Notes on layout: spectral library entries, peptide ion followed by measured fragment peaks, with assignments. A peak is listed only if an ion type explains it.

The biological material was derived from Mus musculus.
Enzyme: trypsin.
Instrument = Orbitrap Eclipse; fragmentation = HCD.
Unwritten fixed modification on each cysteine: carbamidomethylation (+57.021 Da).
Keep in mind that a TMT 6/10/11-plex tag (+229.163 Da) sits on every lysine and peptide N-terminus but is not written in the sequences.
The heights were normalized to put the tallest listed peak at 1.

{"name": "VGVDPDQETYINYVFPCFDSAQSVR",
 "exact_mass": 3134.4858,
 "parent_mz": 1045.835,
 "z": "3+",
 "peak_list": [[120.08, 0.136, "imm(F)"], [136.08, 0.532, "imm(Y)"], [175.12, 0.211, "y1"], [213.09, 0.169, "int(DP)"], [228.13, 0.077, "int(IN)"], [230.17, 0.717, "whole tag"], [258.09, 0.131, "int(PC)"], [278.11, 0.085, "int(NY)"], [329.24, 0.132, "b1"], [341.15, 0.170, "int(PDQ)"], [386.26, 0.090, "b2"], [485.33, 0.228, "b3"], [520.19, 0.095, "int(PCFD)"], [600.35, 1.000, "b4"], [647.35, 0.264, "y6"], [812.43, 0.317, "b6"], [940.49, 0.151, "b7"], [1069.47, 0.076, "y9"], [1069.53, 0.091, "b8"], [1152.57, 0.145, "b9-H2O"], [1166.52, 0.286, "y10"], [1167.53, 0.292, "y10 isotope"], [1170.58, 0.082, "b9"], [1313.59, 0.127, "y11"], [1314.59, 0.201, "y11 isotope"], [1333.64, 0.092, "b10"]]}
Conf.: 0.99

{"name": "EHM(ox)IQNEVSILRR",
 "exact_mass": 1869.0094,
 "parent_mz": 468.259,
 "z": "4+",
 "peak_list": [[110.07, 0.841, "imm(H)"], [175.12, 0.485, "y1"], [201.12, 0.084, "int(SI)"], [230.17, 0.719, "whole tag"], [248.64, 0.390, "b2 2+"], [322.16, 0.166, "b3 2+"], [331.22, 0.320, "y2"], [359.21, 0.789, "b1"], [372.25, 0.143, "y6 2+"], [427.28, 0.151, "y3-NH3"], [493.79, 0.122, "y8 2+"], [496.27, 1.000, "b2"], [540.36, 0.077, "y4-NH3"], [549.31, 0.163, "y9-NH3 2+"], [557.82, 0.125, "y9 2+"], [579.31, 0.229, "b3-CH4SO"], [627.39, 0.353, "y5-NH3"], [726.46, 0.088, "y6-NH3"]]}
Conf.: 0.99

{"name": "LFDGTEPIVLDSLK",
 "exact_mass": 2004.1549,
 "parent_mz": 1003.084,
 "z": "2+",
 "peak_list": [[120.08, 0.089, "imm(F)"], [230.17, 1.000, "whole tag"], [315.26, 0.155, "a1"], [343.25, 0.246, "b1"], [376.28, 0.389, "y1"], [489.36, 0.108, "y2"], [490.32, 0.081, "b2"], [576.39, 0.248, "y3"], [605.35, 0.267, "b3"], [662.37, 0.064, "b4"], [804.50, 0.063, "y5"], [892.46, 0.139, "b6"], [1113.71, 0.069, "y8"]]}
Conf.: 0.99

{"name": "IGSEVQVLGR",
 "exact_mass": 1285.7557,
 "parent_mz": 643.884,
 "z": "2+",
 "peak_list": [[158.09, 0.092, "y1-NH3"], [175.12, 0.261, "y1"], [215.11, 0.095, "y2-NH3"], [228.13, 0.094, "int(VQ)"], [230.17, 1.000, "whole tag"], [232.14, 0.068, "y2"], [315.26, 0.175, "a1"], [328.20, 0.082, "y3-NH3"], [343.25, 0.155, "b1"], [345.22, 0.066, "y3"], [373.17, 0.059, "int(GSEV)"], [400.28, 0.068, "b2"], [487.31, 0.087, "b3"], [572.35, 0.055, "y5"], [588.36, 0.089, "a4"], [616.35, 0.485, "b4"], [671.42, 0.159, "y6"], [687.42, 0.068, "a5"], [715.42, 0.290, "b5"], [815.48, 0.096, "a6"], [843.48, 0.477, "b6"], [887.49, 0.057, "y8"], [942.55, 0.164, "b7"], [944.52, 0.416, "y9"]]}
Conf.: 0.99

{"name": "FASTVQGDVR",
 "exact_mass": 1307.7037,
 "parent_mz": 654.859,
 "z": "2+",
 "peak_list": [[120.08, 0.026, "imm(F)"], [158.09, 0.081, "y1-NH3"], [175.12, 0.331, "y1"], [230.17, 0.409, "whole tag"], [257.16, 0.113, "y2-NH3"], [274.19, 1.000, "y2"], [301.11, 0.046, "int(QGD)"], [349.24, 0.132, "a1"], [372.19, 0.025, "y3-NH3"], [377.24, 0.189, "b1"], [400.18, 0.027, "int(VQGD)"], [420.28, 0.047, "a2"], [448.28, 0.139, "b2"], [507.31, 0.036, "a3"], [517.30, 0.036, "b3-H2O"], [535.31, 0.155, "b3"], [608.36, 0.079, "a4"], [618.35, 0.113, "b4-H2O"], [636.36, 0.250, "b4"], [707.43, 0.049, "a5"], [717.41, 0.034, "b5-H2O"], [735.42, 0.092, "b5"], [861.44, 0.040, "y8"], [863.48, 0.038, "b6"], [932.48, 0.070, "y9"], [1035.53, 0.123, "b8"]]}
Conf.: 0.99

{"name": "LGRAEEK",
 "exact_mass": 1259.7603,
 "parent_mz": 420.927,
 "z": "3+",
 "peak_list": [[230.17, 1.000, "whole tag"], [278.69, 0.063, "b3 2+"], [315.26, 0.101, "a1"], [343.25, 0.174, "b1"], [376.28, 0.389, "y1"], [400.28, 0.283, "b2"], [487.31, 0.062, "y2-H2O"], [505.32, 0.160, "y2"], [539.35, 0.221, "b3-NH3"], [610.39, 0.089, "b4-NH3"], [616.35, 0.051, "y3-H2O"], [634.36, 0.084, "y3"], [705.40, 0.073, "y4"]]}
Conf.: 0.99